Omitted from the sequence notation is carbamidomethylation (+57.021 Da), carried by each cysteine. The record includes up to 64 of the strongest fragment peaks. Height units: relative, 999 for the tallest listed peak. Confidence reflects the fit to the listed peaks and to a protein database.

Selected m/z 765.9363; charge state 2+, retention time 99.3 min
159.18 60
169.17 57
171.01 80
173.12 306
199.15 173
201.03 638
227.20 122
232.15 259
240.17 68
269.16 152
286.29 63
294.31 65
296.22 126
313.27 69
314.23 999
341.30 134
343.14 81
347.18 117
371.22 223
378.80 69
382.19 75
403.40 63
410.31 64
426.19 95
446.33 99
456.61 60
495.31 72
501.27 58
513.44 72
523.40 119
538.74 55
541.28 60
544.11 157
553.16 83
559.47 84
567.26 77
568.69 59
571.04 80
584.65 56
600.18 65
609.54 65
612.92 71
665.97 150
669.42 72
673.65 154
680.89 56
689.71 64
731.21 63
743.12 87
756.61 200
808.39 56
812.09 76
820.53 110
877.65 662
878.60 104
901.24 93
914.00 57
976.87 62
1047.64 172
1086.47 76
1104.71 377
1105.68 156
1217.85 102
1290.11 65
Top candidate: SLLIGGLGFNLVDGR
Estimated probability: 99%
PTMs: none
Elemental formula: C69H115N19O20
Calculated monoisotopic mass: 1529.8566 Da
Precursor error: +1.0 ppm
Share of listed intensity explained: 61%
Bond coverage: 11 of 14
Residues whose order the peaks leave open: S1-L2, G6-L7, G14-R15
Assignments: 232.15 is y2; 347.18 is y3; 446.33 is y4; 559.47 is y5; 673.65 is y6; 820.53 is y7; 877.65 is y8; 1047.64 is y10; 1104.71 is y11; 553.16 is y11^2; 1217.85 is y12; 609.54 is y12^2; 665.97 is y13^2; 201.03 is b2; 314.23 is b3; 544.11 is y11-18^2; 296.22 is b3-18; 523.40 is b6-18; 173.12 is a2; 286.29 is a3; 456.61 is a5; 513.44 is a6; 878.60 is y8 iso1; 1105.68 is y11 iso1

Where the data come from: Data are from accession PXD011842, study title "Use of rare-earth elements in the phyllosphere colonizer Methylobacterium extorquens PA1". This sample is of Methylorubrum extorquens PA1 origin. Conditions of this sample: strain: PA1; material: bacterial cells. Digestion was done with trypsin. The instrument was Orbitrap Fusion, and the fragmentation method was HCD. The fragment scans are low resolution (about ±0.5 m/z).